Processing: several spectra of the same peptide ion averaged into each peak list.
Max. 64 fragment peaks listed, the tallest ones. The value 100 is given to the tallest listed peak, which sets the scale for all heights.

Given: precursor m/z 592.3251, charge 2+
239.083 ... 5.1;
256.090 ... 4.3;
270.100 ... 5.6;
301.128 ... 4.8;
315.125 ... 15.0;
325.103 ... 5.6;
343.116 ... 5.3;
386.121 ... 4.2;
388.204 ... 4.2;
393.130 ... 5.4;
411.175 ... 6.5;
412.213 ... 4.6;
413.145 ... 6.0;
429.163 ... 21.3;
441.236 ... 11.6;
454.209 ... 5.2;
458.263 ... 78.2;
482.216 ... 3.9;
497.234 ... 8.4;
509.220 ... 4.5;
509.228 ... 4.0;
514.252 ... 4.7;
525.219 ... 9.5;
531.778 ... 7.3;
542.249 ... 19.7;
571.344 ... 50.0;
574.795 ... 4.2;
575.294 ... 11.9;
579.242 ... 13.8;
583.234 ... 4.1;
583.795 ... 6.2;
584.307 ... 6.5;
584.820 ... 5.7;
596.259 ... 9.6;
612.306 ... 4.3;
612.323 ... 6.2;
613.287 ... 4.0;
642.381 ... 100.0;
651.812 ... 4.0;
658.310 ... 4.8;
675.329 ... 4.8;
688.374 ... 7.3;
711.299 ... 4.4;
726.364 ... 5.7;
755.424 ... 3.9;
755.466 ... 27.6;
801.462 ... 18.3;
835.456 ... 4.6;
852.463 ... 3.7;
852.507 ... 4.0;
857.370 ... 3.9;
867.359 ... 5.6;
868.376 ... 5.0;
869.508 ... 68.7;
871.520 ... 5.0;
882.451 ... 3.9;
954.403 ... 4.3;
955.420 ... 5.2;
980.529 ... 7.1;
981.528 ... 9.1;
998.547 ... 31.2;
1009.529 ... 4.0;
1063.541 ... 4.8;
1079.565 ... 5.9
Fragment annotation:
mz,ion
458.263,y(4)
571.344,y(5) +I
642.381,y(6) +A
755.466,y(7) +L
869.508,y(8) +N
998.547,y(9) +E
315.125,b(3) +NAE
429.163,b(4) +N
542.249,b(5) +L
613.287,b(6) +A
726.364,b(7) +I
1009.529,b(10) +PSV
441.236,y(4)-NH3
852.463,y(8)-NH3
980.529,y(9)-H2O
981.528,y(9)-NH3
525.219,b(5)-NH3
596.259,b(6)-NH3
514.252,a(5)
583.795,p-NH3++
584.307,p-NH3++ M+1
Top hit: NAENLAIPSVR (prob. 0.99)
Modifications: none
Molecular formula: C50H86N16O17
Calculated monoisotopic mass: 1182.6357 Da
Explained intensity: 67%

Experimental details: The sample originates from Zea mays. Fragmentation method: CID.